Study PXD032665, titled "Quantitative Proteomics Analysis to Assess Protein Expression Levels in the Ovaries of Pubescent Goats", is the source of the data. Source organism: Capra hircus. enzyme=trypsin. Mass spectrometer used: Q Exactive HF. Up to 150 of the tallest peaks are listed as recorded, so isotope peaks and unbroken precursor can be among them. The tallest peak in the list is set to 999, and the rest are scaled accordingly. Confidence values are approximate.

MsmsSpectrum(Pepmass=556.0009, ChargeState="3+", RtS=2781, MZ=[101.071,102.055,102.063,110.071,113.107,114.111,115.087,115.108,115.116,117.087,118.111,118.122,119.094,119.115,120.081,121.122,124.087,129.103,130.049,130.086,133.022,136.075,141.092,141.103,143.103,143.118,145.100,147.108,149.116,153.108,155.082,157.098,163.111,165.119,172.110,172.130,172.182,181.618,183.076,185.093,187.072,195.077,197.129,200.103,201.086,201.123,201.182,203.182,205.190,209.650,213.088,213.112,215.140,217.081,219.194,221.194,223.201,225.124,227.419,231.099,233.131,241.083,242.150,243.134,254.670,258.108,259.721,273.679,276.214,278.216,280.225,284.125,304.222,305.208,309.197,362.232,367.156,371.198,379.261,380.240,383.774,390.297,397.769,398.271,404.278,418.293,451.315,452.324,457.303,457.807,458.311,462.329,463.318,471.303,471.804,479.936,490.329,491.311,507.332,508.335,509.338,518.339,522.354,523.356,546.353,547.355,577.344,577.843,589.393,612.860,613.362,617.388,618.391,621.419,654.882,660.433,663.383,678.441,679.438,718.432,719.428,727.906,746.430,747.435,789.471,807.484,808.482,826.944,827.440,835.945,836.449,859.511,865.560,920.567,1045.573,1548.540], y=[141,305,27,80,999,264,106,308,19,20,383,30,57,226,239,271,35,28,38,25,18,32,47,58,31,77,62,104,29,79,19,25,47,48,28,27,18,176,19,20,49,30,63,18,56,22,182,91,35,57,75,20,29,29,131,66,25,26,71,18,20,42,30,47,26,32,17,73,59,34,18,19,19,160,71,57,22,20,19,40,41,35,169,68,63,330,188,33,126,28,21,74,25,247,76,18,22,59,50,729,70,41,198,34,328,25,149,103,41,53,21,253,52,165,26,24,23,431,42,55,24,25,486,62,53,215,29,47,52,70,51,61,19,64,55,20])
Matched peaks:
451.315 y1 +K(+304.21)
678.441 y3 +NI
807.484 y4 +E
920.567 y5 +I
418.293 b1 +(+304.21)-L
546.353 b2 +Q
617.388 b3 +A
746.430 b4 +E
859.511 b5 +I
660.433 y3-H2O
789.471 y4-H2O
390.297 a1
589.393 a3
718.432 a4
101.071 imm(Q)
102.055 imm(E)
305.208 intact tag
113.107 tag reporter
114.111 tag reporter
115.108 tag reporter
115.116 tag reporter
118.111 tag reporter
118.122 tag reporter
119.115 tag reporter
121.122 tag reporter
547.355 b2 isotope
618.391 b3 isotope
679.438 y3 isotope
747.435 b4 isotope
808.482 y4 isotope
Sequence: (+304.21)-LQAEIENIK(+304.21)
How sure: 99%
Molecular formula: C60[13C]14H128N18[15N]2O22
Theoretical neutral mass: 1664.9922 Da
Matched intensity: 48%
Bond coverage: 7 of 8
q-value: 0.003
Observed mass: 1664.981 Da
Order not fixed by the main ion series: N7-I8